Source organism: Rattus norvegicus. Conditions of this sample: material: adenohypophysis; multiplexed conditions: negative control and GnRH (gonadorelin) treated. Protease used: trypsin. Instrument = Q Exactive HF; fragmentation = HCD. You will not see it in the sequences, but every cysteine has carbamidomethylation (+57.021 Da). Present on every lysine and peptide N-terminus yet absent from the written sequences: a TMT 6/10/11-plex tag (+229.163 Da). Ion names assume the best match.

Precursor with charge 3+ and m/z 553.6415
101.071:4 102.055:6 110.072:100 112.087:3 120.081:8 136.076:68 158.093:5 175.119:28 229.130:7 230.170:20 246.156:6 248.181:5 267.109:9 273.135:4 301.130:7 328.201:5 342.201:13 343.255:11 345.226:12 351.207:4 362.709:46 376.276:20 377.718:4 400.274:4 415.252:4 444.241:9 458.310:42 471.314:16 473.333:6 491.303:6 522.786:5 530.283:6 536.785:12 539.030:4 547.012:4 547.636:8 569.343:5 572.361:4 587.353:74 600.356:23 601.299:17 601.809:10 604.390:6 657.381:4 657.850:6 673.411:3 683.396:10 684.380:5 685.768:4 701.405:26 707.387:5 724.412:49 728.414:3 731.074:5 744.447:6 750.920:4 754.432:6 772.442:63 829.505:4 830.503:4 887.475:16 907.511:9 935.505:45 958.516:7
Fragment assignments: 175.119 (y1 +R), 246.156 (y2 +A), 345.226 (y3 +V), 458.310 (y4 +L), 587.353 (y5 +E), 724.412 (y6 +H), 362.709 (y6++), 887.475 (y7 +Y), 444.241 (y7++), 958.516 (y8 +A), 530.283 (y9++ +T), 343.255 (b1 +L), 471.314 (b2 +Q), 600.356 (b3 +E), 701.405 (b4 +T), 772.442 (b5 +A), 935.505 (b6 +Y), 536.785 (b7++ +H), 657.850 (b9++ +EL), 707.387 (b10++ +V), 158.093 (y1-NH3), 229.130 (y2-NH3), 328.201 (y3-NH3), 569.343 (y5-H2O), 683.396 (b4-H2O), 684.380 (b4-NH3), 754.432 (b5-H2O), 572.361 (a3), 673.411 (a4), 744.447 (a5), 907.511 (a6), 547.636 (p-H2O+++), 267.109 (int HE), 273.135 (int YH-CO), 301.130 (int YH), 342.201 (int ELV), 101.071 (imm(Q)), 102.055 (imm(E)), 110.072 (imm(H)), 112.087 (imm(R-NH3)), 136.076 (imm(Y)), 230.170 (cleaved tag)
Putative peptide: LQETAYHELVAR (99%)
Mods: only the fixed ones; Elemental formula: C71[13C]4H120N19[15N]O22; Explained intensity: 86%; Bonds covered: 11 of 11; Observed mass: 1657.903 Da